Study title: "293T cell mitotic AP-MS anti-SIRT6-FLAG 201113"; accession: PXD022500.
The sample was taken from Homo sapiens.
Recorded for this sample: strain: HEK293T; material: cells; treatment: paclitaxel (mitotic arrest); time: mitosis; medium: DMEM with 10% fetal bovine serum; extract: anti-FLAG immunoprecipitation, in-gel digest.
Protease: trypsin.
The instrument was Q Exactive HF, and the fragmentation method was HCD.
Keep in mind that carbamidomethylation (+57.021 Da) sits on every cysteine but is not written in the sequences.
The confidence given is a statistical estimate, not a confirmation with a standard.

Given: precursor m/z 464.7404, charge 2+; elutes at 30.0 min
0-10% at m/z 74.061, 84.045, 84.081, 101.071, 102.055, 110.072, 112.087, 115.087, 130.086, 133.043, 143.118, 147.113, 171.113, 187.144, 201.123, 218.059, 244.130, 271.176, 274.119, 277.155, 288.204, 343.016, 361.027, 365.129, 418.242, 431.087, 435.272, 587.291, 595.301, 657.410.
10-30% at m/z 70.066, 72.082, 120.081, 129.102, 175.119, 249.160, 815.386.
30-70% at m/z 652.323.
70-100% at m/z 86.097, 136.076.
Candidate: LYGCFLR
Probability: 0.99
Modifications: only the fixed ones
Molecular formula: C43H65N11O10S
Calculated mass: 927.4637 Da
Bonds covered: 6 of 6
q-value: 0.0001
Species: Homo sapiens
Labelled peaks: 86.097 (imm(L/I)), 112.087 (imm(R-NH3)), 120.081 (imm(F)), 133.043 (imm(C(cam))), 136.076 (imm(Y)), 175.119 (y1+), 218.059 (internal GC), 249.160 (a2+), 271.176 (y2-NH3+), 277.155 (b2+), 288.204 (y2+), 365.129 (internal GCF), 418.242 (y3-NH3+), 435.272 (y3+), 595.301 (y4+), 652.323 (y5+), 815.386 (y6+)